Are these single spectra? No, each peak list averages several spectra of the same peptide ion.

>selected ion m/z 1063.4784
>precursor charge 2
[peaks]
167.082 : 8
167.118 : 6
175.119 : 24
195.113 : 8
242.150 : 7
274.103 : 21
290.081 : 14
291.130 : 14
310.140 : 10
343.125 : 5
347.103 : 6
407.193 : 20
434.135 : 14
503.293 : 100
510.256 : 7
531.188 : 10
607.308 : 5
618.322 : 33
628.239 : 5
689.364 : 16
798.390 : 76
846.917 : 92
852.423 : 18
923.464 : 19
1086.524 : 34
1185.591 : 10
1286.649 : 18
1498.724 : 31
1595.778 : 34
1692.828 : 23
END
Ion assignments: 175.119 (y1) | 503.293 (y4) | 618.322 (y5) | 689.364 (y6) | 852.423 (y7) | 923.464 (y8) | 1086.524 (y9) | 1185.591 (y10) | 1286.649 (y11) | 1498.724 (y13) | 1595.778 (y14) | 798.390 (y14(2+)) | 1692.828 (y15) | 846.917 (y15(2+)) | 274.103 (b3) | 434.135 (b4) | 531.188 (b5) | 628.239 (b6) | 167.118 (internal-PP-28) | 195.113 (internal-PP) | 242.150 (internal-LQ) | 290.081 (internal-EC(cam)) | 310.140 (internal-PPD) | 347.103 (internal-GEC(cam)) | 407.193 (internal-PPPD) | 510.256 (internal-PPDTV) | 607.308 (internal-PPPDTV)
Best match: SGEC(cam)PPPDTVYAYAN(deam)SLQR
Reliability: confident, 99%
Monoisotopic mass: 2124.9422 Da
Intensity explained: 96%
Stretches of unproven order: S1-E3, P7-D8, S16-Q18

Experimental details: The biological source of the sample is Escherichia coli. These are HCD spectra.